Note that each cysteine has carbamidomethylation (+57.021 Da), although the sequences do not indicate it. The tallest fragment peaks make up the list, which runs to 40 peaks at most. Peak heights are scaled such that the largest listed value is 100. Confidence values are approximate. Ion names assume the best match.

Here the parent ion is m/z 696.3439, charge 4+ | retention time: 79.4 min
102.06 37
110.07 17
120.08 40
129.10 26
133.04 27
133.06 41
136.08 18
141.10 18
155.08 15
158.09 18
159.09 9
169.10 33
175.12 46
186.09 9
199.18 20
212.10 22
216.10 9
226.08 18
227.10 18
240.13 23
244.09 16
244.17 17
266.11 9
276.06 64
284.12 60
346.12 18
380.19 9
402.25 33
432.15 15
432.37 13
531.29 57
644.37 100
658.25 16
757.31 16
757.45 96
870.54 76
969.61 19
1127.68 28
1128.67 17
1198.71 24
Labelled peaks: 175.12 -> y1, 402.25 -> y3, 531.29 -> y4, 644.37 -> y5, 757.45 -> y6, 870.54 -> y7, 969.61 -> y8, 1127.68 -> y10, 1198.71 -> y11, 276.06 -> b2, 432.15 -> b4, 658.25 -> b6, 757.31 -> b7, 158.09 -> y1-NH3, 141.10 -> int(PA-CO), 155.08 -> int(GP), 169.10 -> int(PA), 186.09 -> int(NA), 212.10 -> int(NP), 216.10 -> int(EN-CO), 226.08 -> int(EN-H2O), 227.10 -> int(PE), 240.13 -> int(PAA), 244.09 -> int(EN), 266.11 -> int(GPE-H2O), 284.12 -> int(GPE), 346.12 -> int(NAC), 102.06 -> Imm-E, 133.04 -> Imm-C(cam)
Peptide call: DCVGPEVENACANPAAGTVILLENLR, 99%
Modified residues: only the fixed ones | Molecular formula: C116H192N34O41S2 | Precursor error: +1.4 ppm | Matched intensity: 81% | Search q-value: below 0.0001 | Taxon: Mus musculus | Order not shown by the fragments: D1-C2, V3-G4, P5-E6, E8-A15, G17-T18, N24-L25

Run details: The sample derives from Mus musculus. The study asks which hippocampal proteins change during kainate-induced epileptogenesis in mice, and how two putative antiepileptogenic drugs (PSD95BP and the iNOS inhibitor 1400W) modify these changes. Mice received kainic acid or water (control), then PSD95BP, 1400W or vehicle, with n=4 per group. Hippocampi were collected 7 days after status epilepticus for label-free proteomics. The proteins were cleaved with trypsin. MS/MS acquired on Q Exactive.